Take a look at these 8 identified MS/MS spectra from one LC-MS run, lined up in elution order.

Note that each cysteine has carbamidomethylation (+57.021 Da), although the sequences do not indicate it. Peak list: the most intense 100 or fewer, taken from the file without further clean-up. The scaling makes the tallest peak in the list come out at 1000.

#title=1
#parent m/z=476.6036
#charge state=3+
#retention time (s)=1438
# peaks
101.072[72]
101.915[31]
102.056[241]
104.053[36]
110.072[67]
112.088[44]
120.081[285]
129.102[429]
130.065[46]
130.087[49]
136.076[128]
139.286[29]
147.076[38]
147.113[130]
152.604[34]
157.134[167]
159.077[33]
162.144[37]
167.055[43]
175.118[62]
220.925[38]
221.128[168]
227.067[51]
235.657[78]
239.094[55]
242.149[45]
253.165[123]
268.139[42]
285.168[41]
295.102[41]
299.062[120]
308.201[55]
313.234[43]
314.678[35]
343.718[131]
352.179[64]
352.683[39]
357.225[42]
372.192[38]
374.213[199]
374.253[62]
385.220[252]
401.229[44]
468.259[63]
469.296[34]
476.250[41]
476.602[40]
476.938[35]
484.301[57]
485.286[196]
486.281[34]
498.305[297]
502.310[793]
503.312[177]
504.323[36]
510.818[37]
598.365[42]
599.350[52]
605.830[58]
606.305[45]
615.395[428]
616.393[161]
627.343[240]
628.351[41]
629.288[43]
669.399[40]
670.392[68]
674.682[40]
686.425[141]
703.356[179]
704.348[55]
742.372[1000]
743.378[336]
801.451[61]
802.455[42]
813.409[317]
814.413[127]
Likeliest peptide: IRDLEDALQRAK
Certainty: secure, 99%
Mods: none
Molecular formula: C60H106N20O20
Calculated mass: 1426.7892 Da
Matched intensity: 70%
Cleavages seen: 9 of 11
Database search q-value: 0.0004
Neutral mass: 1426.789 Da
Order not fixed by the main ion series: I1-D3
Annotated peaks: 101.072: imm Q, 102.056: imm E, 112.088: imm R-NH3, 129.102: y1-H2O, 130.087: y1-NH3, 147.113: y1, 242.149: int LQ, 253.165: b2-NH3, 285.168: int QR, 308.201: y5++, 343.718: y6++, 357.225: a3, 374.253: y3, 385.220: b3, 401.229: y7++, 476.602: precursor+++, 476.938: precursor+++ isotope, 484.301: y4-H2O, 485.286: y4-NH3, 498.305: b4, 502.310: y4, 503.312: y4 isotope, 598.365: y5-NH3, 599.350: a5, 605.830: b10++, 615.395: y5, 616.393: y5 isotope, 627.343: b5, 628.351: b5 isotope, 669.399: y6-NH3, 686.425: y6, 742.372: b6, 743.378: b6 isotope, 801.451: y7, 802.455: y7 isotope, 813.409: b7, 814.413: b7 isotope

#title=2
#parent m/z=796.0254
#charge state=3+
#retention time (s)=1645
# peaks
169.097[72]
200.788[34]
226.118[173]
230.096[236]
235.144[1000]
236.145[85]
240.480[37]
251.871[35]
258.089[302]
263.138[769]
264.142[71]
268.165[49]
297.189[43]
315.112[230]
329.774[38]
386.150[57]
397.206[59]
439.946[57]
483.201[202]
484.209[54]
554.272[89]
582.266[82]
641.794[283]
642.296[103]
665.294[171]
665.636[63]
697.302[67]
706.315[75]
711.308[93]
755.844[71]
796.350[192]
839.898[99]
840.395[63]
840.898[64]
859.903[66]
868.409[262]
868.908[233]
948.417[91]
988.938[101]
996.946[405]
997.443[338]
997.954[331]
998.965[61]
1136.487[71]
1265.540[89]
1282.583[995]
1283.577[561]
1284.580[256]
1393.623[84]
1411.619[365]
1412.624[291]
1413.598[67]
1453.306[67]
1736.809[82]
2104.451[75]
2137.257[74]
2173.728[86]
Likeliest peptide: VYMPCGPAVEPTCNTRYNEK
Certainty: probable, 90%
Mods: only the fixed ones
Molecular formula: C101H156N28O33S3
Calculated mass: 2385.0552 Da
Matched intensity: 82%
Cleavages seen: 8 of 19
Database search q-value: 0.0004
Neutral mass: 2385.054 Da
Order not fixed by the main ion series: V1-Y2, P7-A8, P11-K20
Annotated peaks: 169.097: int PA, 226.118: int GPA, 230.096: int PC-CO, 235.144: a2, 236.145: a2 isotope, 258.089: int PC, 263.138: b2, 264.142: b2 isotope, 268.165: int PAV, 315.112: int PCG, 386.150: int CGPA, 397.206: int PAVE, 483.201: int PCGPA, 484.209: int PCGPA isotope, 582.266: int PCGPAV, 641.794: y10++, 642.296: y10++ isotope, 697.302: y11-H2O++, 706.315: y11++, 755.844: y12++, 839.898: y14++, 840.395: y14++ isotope, 840.898: y14++ 2nd isotope, 859.903: y15-NH3++, 868.409: y15++, 868.908: y15++ isotope, 948.417: y16++, 996.946: y17++, 997.443: y17++ isotope, 1265.540: y10-NH3, 1282.583: y10, 1283.577: y10 isotope, 1284.580: y10 2nd isotope, 1393.623: y11-H2O, 1411.619: y11, 1412.624: y11 isotope

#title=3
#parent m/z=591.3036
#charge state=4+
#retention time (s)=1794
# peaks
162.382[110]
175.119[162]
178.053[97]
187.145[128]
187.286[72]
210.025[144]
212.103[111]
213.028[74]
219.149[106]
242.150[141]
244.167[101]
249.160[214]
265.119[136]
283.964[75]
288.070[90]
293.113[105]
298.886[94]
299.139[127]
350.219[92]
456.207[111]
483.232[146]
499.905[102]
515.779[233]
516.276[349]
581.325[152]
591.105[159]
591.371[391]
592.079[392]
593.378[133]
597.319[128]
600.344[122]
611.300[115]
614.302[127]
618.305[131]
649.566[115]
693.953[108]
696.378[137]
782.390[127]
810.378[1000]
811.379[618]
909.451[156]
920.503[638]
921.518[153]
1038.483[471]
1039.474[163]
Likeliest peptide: YYRPTEVEYLQGDSTKALTK
Certainty: probable, 90%
Mods: none
Molecular formula: C106H164N26O35
Calculated mass: 2361.1852 Da
Matched intensity: 49%
Cleavages seen: 6 of 19
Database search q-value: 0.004
Neutral mass: 2361.185 Da
Order not fixed by the main ion series: Y1-R3, P4-E6, L10-Q11, G12-K20
Annotated peaks: 242.150: int LQ, 265.119: int EY-CO, 293.113: int EY, 299.139: a2, 483.232: b3, 515.779: y10-H2O++, 516.276: y10-NH3++, 581.325: y11++, 810.378: b6, 811.379: b6 isotope, 909.451: b7, 920.503: y9, 1038.483: b8

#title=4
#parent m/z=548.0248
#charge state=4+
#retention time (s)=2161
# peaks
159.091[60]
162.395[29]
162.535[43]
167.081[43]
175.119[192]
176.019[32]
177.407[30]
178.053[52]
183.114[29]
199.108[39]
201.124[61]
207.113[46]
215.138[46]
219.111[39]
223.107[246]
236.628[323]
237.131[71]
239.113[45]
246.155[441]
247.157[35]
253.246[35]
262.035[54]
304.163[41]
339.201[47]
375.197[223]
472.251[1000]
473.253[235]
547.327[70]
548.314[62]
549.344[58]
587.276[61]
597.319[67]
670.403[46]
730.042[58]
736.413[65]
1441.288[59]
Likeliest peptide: YSFDKTLVKEVEYDPEAR
Certainty: probable, 90%
Mods: none
Molecular formula: C99H149N23O33
Calculated mass: 2188.0688 Da
Matched intensity: 70%
Cleavages seen: 5 of 17
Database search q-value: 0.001
Neutral mass: 2188.070 Da
Order not fixed by the main ion series: Y1-Y13
Annotated peaks: 175.119: y1, 215.138: int TL, 223.107: a2, 236.628: y4++, 237.131: y4++ isotope, 246.155: y2, 247.157: y2 isotope, 375.197: y3, 472.251: y4, 473.253: y4 isotope, 587.276: y5

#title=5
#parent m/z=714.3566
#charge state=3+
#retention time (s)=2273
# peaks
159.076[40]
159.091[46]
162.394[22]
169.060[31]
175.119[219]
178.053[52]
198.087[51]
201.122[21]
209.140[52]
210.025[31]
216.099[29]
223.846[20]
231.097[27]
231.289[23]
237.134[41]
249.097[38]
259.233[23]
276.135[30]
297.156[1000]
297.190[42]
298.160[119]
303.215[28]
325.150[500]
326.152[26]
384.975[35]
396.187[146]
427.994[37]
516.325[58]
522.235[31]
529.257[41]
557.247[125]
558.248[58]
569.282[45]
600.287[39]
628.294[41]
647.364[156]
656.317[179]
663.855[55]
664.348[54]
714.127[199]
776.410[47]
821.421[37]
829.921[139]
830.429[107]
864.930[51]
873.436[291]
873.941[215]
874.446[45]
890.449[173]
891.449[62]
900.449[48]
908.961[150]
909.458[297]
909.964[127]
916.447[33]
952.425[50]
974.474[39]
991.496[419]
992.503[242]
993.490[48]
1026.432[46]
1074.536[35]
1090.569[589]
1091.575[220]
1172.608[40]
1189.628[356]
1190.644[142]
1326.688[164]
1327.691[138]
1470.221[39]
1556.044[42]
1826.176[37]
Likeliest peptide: [Gln->pyro-Glu]-QGGVASGFQHVVTNEMNVKR
Certainty: secure, 99%
Mods: cyclisation to pyroglutamate on the N-terminus
Molecular formula: C91H145N29O29S
Calculated mass: 2140.0484 Da
Matched intensity: 81%
Cleavages seen: 14 of 19
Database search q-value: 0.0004
Neutral mass: 2140.048 Da
Order not fixed by the main ion series: Q1-G2, G3-V4, G7-Q9, N17-V18
Annotated peaks: 159.076: int AS, 169.060: b2, 175.119: y1, 198.087: a3, 201.122: int VT, 209.140: int HV-CO, 216.099: int TN, 237.134: int HV, 276.135: int FQ, 297.156: a4, 298.160: a4 isotope, 303.215: y2, 325.150: b4, 326.152: b4 isotope, 396.187: b5, 516.325: y4, 522.235: b7-H2O, 647.364: y5, 663.855: y11++, 776.410: y6, 821.421: y14-NH3++, 829.921: y14++, 830.429: y14++ isotope, 864.930: y15-NH3++, 873.436: y15++, 873.941: y15++ isotope, 874.446: y15++ 2nd isotope, 890.449: y7, 891.449: y7 isotope, 900.449: y16-NH3++, 908.961: y16++, 909.458: y16++ isotope, 909.964: y16++ 2nd isotope, 952.425: b10, 974.474: y8-NH3, 991.496: y8, 992.503: y8 isotope, 1090.569: y9, 1091.575: y9 isotope, 1172.608: y10-NH3, 1189.628: y10, 1326.688: y11, 1327.691: y11 isotope

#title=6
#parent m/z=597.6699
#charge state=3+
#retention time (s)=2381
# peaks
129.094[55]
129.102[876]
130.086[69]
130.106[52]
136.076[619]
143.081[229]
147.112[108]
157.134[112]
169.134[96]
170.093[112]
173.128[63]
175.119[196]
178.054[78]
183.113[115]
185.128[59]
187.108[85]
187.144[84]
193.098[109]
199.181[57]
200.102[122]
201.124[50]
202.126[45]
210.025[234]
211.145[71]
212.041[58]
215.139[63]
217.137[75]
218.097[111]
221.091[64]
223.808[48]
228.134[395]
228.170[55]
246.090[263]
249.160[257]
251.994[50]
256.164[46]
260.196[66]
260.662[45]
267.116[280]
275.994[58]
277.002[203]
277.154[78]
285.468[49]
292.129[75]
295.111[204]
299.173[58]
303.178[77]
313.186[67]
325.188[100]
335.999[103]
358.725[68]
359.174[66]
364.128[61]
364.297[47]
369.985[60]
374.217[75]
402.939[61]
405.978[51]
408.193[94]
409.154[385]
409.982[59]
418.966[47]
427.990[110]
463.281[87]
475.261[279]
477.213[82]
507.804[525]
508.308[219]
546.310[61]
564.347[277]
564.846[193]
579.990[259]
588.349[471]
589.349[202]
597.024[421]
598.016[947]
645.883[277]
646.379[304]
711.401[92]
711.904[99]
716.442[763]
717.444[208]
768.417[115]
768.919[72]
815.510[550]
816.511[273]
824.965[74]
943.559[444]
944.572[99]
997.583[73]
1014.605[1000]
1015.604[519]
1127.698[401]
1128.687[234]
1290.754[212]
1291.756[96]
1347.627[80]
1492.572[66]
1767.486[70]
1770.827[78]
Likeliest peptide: AALNMYIAQVKLTAQR
Certainty: secure, 99%
Mods: none
Molecular formula: C79H135N23O22S
Calculated mass: 1789.9873 Da
Matched intensity: 66%
Cleavages seen: 14 of 15
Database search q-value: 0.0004
Neutral mass: 1789.988 Da
Order not fixed by the main ion series: none
Annotated peaks: 136.076: imm Y, 143.081: b2, 157.134: int AL-CO, 175.119: y1, 185.128: int AL, 187.144: int LT-CO, 200.102: int AQ, 215.139: int LT, 218.097: int NM-CO, 228.134: int LN, 228.170: a3, 246.090: int NM, 249.160: int YI-CO, 256.164: b3, 267.116: int MY-CO, 277.154: int YI, 295.111: int MY, 299.173: int ALN, 303.178: y2, 313.186: int IAQ, 358.725: y6++, 359.174: int LNM, 374.217: y3, 408.193: int MYI, 409.154: int NMY, 463.281: y8-H2O++, 475.261: y4, 507.804: y9++, 508.308: y9++ isotope, 564.347: y10++, 564.846: y10++ isotope, 588.349: y5, 589.349: y5 isotope, 645.883: y11++, 646.379: y11++ isotope, 711.401: y12++, 711.904: y12++ isotope, 716.442: y6, 717.444: y6 isotope, 768.417: y13++, 768.919: y13++ isotope, 815.510: y7, 816.511: y7 isotope, 824.965: y14++, 943.559: y8, 997.583: y9-NH3, 1014.605: y9, 1015.604: y9 isotope, 1127.698: y10, 1290.754: y11, 1291.756: y11 isotope

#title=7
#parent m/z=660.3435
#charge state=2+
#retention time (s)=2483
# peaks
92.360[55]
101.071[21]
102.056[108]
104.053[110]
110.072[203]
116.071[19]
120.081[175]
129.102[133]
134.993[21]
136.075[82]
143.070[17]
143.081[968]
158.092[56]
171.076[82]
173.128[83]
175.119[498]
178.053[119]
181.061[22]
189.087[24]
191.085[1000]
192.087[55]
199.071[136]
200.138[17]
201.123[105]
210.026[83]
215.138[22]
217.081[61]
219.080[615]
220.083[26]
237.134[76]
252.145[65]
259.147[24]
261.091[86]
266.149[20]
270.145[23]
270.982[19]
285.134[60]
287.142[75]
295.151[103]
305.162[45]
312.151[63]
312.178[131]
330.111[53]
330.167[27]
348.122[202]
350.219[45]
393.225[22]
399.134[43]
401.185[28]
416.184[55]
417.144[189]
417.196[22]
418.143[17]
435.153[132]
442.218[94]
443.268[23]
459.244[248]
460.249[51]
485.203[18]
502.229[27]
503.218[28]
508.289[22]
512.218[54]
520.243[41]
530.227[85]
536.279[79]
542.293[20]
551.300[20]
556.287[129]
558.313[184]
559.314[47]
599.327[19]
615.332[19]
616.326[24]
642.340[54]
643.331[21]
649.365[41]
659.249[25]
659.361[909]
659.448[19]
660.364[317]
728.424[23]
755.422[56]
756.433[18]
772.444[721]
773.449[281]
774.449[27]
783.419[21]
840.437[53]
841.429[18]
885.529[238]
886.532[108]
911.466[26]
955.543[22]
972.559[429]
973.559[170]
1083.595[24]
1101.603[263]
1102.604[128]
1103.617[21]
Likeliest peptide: SMESLITVFHR
Certainty: secure, 99%
Mods: none
Molecular formula: C58H94N16O17S
Calculated mass: 1318.6704 Da
Matched intensity: 64%
Cleavages seen: 8 of 10
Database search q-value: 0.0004
Neutral mass: 1318.672 Da
Order not fixed by the main ion series: S1-M2, I6-T7
Annotated peaks: 102.056: imm E, 104.053: imm M, 110.072: imm H, 120.081: imm F, 158.092: y1-NH3, 173.128: int SL-CO, 175.119: y1, 189.087: int ES-CO, 191.085: a2, 192.087: a2 isotope, 199.071: int ES-H2O, 201.123: int SL, 215.138: int IT, 217.081: int ES, 219.080: b2, 220.083: b2 isotope, 261.091: int ME, 285.134: int FH, 295.151: y2-NH3, 312.178: y2, 330.111: b3-H2O, 330.167: int ESL, 348.122: b3, 417.144: b4-H2O, 435.153: b4, 442.218: y3-NH3, 443.268: y7++, 459.244: y3, 460.249: y3 isotope, 530.227: b5-H2O, 551.300: y9++, 558.313: y4, 559.314: y4 isotope, 642.340: y5-NH3, 755.422: y6-NH3, 772.444: y6, 773.449: y6 isotope, 774.449: y6 2nd isotope, 885.529: y7, 886.532: y7 isotope, 972.559: y8, 973.559: y8 isotope, 1083.595: y9-H2O, 1101.603: y9, 1102.604: y9 isotope, 1103.617: y9 2nd isotope

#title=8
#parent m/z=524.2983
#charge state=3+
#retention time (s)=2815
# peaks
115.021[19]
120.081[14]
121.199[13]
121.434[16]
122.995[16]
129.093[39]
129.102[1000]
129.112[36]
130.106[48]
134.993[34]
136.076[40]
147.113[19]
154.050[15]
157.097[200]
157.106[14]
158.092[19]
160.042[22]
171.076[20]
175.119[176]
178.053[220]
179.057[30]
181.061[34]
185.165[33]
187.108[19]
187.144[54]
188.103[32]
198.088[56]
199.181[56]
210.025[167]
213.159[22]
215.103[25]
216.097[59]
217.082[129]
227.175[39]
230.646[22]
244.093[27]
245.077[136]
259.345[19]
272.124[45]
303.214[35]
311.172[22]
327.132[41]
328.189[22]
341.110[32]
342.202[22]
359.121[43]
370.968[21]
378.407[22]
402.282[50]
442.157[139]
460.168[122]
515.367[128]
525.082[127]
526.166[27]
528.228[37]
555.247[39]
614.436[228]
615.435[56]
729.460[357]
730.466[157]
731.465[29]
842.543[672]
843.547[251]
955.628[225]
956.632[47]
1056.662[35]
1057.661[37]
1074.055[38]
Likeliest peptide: GVDENTIIDVLVKR
Certainty: secure, 99%
Mods: none
Molecular formula: C68H119N19O23
Calculated mass: 1569.8726 Da
Matched intensity: 78%
Cleavages seen: 11 of 13
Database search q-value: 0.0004
Neutral mass: 1569.873 Da
Order not fixed by the main ion series: G1-V2, E4-N5
Annotated peaks: 129.102: a2, 129.112: imm R, 130.106: a2 isotope, 157.097: b2, 157.106: y1-H2O, 158.092: y1-NH3, 175.119: y1, 185.165: int VL-CO, 187.108: int VD-CO, 188.103: int NT-CO, 198.088: int NT-H2O, 199.181: int II-CO, 213.159: int VL, 215.103: int VD, 216.097: int NT, 217.082: int DE-CO, 227.175: int II, 244.093: int EN, 245.077: int DE, 272.124: b3, 303.214: y2, 341.110: int DEN-H2O, 342.202: int IID, 359.121: int DEN, 402.282: y3, 460.168: int DENT, 515.367: y4, 614.436: y5, 615.435: y5 isotope, 729.460: y6, 730.466: y6 isotope, 731.465: y6 2nd isotope, 842.543: y7, 843.547: y7 isotope, 955.628: y8, 956.632: y8 isotope, 1056.662: y9, 1057.661: y9 isotope

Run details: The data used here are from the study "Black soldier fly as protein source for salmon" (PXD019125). Taxon: Salmo salar. Experimental condition: material: skin mucus; time: 7 weeks of feeding. Digest: trypsin. Instrument: Q Exactive; fragmentation: HCD.